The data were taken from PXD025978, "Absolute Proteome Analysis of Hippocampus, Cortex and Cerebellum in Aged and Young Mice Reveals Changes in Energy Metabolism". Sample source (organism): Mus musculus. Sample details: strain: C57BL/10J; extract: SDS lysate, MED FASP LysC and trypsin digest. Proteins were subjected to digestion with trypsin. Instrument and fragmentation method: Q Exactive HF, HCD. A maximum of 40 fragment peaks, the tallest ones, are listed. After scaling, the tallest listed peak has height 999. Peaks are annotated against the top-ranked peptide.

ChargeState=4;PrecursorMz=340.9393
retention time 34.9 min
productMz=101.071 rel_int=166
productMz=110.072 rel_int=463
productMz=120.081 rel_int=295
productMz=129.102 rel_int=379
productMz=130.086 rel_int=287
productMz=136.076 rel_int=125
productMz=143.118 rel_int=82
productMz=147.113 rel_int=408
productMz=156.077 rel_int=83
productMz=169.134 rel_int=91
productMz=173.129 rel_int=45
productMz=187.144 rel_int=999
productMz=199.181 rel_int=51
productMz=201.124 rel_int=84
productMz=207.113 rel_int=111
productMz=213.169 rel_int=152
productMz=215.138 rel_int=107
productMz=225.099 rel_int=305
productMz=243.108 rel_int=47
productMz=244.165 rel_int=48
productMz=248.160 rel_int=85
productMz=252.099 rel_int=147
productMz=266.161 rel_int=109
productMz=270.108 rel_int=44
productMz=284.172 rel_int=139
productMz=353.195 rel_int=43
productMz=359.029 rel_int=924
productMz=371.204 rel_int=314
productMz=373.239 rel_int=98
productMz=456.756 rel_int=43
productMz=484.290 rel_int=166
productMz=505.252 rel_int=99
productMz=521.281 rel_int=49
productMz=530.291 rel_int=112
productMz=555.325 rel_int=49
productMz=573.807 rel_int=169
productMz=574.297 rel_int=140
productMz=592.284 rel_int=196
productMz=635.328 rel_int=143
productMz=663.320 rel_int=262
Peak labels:
147.113 → y1 +K
284.172 → y2 +H
371.204 → y3 +S
484.290 → y4 +L
555.325 → y5 +A
456.756 → y9²⁺
530.291 → y10²⁺ +F
573.807 → y11²⁺ +S
215.138 → b2 +TL
129.102 → y1-H2O
130.086 → y1-NH3
266.161 → y2-H2O
353.195 → y3-H2O
521.281 → y10-H2O²⁺
187.144 → a2
173.129 → internal LS-CO
201.124 → internal LS
225.099 → internal SH
110.072 → H immonium
120.081 → F immonium
Suggested sequence: TLSFRGGSALSHK
Certainty: confident, 99%
Competing matches: none
Chemical formula: C59H97N19O18
Calculated monoisotopic mass: 1359.7259 Da
Intensity explained: 60%
Bonds covered: 8 of 12
Source protein: Fibronectin type-III domain-containing protein (Sorl1, Q8C2R1)
Location: 49-61
Organism: Mus musculus
Order not shown by the fragments: T1-L2, R5-S8